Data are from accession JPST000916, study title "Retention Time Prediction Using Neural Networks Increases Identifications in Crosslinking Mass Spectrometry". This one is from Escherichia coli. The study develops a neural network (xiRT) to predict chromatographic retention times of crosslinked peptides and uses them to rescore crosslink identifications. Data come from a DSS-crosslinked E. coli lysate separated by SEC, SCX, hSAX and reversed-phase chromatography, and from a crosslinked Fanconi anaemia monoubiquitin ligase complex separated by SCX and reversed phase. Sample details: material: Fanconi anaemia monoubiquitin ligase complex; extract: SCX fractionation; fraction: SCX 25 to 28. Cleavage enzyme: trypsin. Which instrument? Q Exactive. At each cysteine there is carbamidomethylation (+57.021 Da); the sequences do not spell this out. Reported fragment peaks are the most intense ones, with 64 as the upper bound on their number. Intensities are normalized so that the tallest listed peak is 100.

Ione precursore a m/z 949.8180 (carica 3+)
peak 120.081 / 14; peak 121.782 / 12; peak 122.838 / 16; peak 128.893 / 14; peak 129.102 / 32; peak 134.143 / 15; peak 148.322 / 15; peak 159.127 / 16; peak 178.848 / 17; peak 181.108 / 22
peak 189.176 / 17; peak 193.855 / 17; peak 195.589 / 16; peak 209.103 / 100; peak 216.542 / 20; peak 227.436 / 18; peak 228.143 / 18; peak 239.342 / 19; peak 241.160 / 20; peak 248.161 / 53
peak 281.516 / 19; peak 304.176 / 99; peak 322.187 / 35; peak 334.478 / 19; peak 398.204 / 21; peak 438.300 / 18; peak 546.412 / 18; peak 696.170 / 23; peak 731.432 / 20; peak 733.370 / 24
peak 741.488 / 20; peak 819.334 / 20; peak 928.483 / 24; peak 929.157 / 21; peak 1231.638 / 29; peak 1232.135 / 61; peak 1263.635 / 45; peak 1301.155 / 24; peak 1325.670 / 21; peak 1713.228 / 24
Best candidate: HALPM[Oxidation]INILTFDGDIRESAQVFDTK [60%]
Matched peaks:
peak 120.081 / 14 (imm F); peak 121.782 / 12 (?); peak 122.838 / 16 (?); peak 128.893 / 14 (?); peak 129.102 / 32 (y1-H2O); peak 134.143 / 15 (?); peak 148.322 / 15 (?); peak 159.127 / 16 (?); peak 178.848 / 17 (?); peak 181.108 / 22 (a2)
peak 189.176 / 17 (?); peak 193.855 / 17 (?); peak 195.589 / 16 (?); peak 209.103 / 100 (b2); peak 216.542 / 20 (?); peak 227.436 / 18 (?); peak 228.143 / 18 (?); peak 239.342 / 19 (?); peak 241.160 / 20 (?); peak 248.161 / 53 (y2)
peak 281.516 / 19 (?); peak 304.176 / 99 (b3-H2O); peak 322.187 / 35 (b3); peak 334.478 / 19 (?); peak 398.204 / 21 (?); peak 438.300 / 18 (?); peak 546.412 / 18 (?); peak 696.170 / 23 (?); peak 731.432 / 20 (?); peak 733.370 / 24 (y13 2+)
peak 741.488 / 20 (?); peak 819.334 / 20 (?); peak 928.483 / 24 (precursor-CH4SO 3+); peak 929.157 / 21 (?); peak 1231.638 / 29 (y22-CH4SO 2+); peak 1232.135 / 61 (y22-CH4SO 2+ iso1); peak 1263.635 / 45 (y22 2+); peak 1301.155 / 24 (?); peak 1325.670 / 21 (?); peak 1713.228 / 24 (?)